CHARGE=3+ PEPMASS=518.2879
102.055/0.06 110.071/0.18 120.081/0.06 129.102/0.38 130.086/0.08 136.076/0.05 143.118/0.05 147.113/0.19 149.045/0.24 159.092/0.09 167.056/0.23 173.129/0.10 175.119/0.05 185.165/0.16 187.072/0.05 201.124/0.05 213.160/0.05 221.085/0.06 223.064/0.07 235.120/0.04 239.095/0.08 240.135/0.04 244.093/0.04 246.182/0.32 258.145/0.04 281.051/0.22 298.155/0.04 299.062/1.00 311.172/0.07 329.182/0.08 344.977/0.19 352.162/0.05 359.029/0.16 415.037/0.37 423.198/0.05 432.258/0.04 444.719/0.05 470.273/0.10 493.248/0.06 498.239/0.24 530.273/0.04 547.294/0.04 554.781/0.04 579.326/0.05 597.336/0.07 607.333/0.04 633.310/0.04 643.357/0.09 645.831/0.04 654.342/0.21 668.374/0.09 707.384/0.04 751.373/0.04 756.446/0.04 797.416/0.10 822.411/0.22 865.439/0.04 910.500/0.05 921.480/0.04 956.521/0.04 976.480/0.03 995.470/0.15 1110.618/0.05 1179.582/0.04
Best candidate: KWQSLIEAHVDVK
Estimated confidence: high
PTMs: none
Theoretical neutral mass: 1551.8409 Da
Error: +0.6 ppm
Intensity explained: 35%
Bond coverage: 9 of 12
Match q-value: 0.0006
Ion assignments:
| m/z | ion |
|---|---|
| 147.113 | y1 |
| 246.182 | y2 |
| 597.336 | y5 |
| 668.374 | y6 |
| 797.416 | y7 |
| 910.500 | y8 |
| 1110.618 | y10 |
| 530.273 | b4 |
| 643.357 | b5 |
| 756.446 | b6 |
| 956.521 | b8 |
| 547.294 | b9^2 |
| 654.342 | b11^2 |
| 129.102 | y1-H2O |
| 130.086 | y1-NH3 |
| 579.326 | y5-H2O |
| 298.155 | b2-NH3 |
| 645.831 | b11-NH3^2 |
| 311.172 | int(QSL-H2O) |
| 329.182 | int(QSL) |
| 352.162 | int(HVD) |
| 423.198 | int(AHVD) |
| 102.055 | E immonium |
| 110.071 | H immonium |
| 159.092 | W immonium |

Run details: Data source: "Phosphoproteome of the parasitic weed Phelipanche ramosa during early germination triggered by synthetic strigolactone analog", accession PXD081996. The protease used was trypsin. Instrument used: Orbitrap Exploris 240. Fragmentation used: HCD.